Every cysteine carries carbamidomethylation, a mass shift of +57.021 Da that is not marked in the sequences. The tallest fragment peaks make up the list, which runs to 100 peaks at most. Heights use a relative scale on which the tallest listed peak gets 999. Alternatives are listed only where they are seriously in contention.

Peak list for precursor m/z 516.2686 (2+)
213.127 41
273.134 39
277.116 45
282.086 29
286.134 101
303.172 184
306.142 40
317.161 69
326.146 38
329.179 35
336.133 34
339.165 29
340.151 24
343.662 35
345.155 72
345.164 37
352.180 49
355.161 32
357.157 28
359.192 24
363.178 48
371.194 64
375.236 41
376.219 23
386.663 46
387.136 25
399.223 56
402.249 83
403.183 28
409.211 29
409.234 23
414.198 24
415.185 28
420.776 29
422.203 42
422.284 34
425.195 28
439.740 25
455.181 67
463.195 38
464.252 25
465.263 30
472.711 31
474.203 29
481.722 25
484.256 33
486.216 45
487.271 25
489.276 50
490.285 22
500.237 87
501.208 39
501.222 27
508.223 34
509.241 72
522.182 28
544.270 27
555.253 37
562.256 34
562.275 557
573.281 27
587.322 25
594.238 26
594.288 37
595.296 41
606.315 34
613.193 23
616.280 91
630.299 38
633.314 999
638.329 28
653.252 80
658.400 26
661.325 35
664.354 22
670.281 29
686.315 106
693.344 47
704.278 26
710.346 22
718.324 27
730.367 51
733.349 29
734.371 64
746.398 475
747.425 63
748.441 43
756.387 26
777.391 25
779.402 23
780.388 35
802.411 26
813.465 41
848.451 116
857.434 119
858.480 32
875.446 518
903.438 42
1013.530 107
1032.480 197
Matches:
* GVELACVAGR [99%]
Elemental formula: C42H74N14O14S
Calculated mass: 1030.5230 Da
Share of listed intensity explained: 47%
Taxon: Caulobacter vibrioides
Neutral mass: 1030.523 Da
Explained peaks: 303.172 is y3; 317.161 is y6^2; 399.223 is b4; 402.249 is y4; 474.203 is internal ELAC; 562.275 is y5; 616.280 is y6-17; 630.299 is b6; 633.314 is y6; 746.398 is y7; 857.434 is b9; 875.446 is y8

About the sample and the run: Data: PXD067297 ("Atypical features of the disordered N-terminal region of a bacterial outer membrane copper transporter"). Taxonomy: Caulobacter vibrioides NA1000. Experimental condition: strain: NA1000; medium: PYE. Proteins were cut into peptides with trypsin. Analysis was carried out on timsTOF Pro.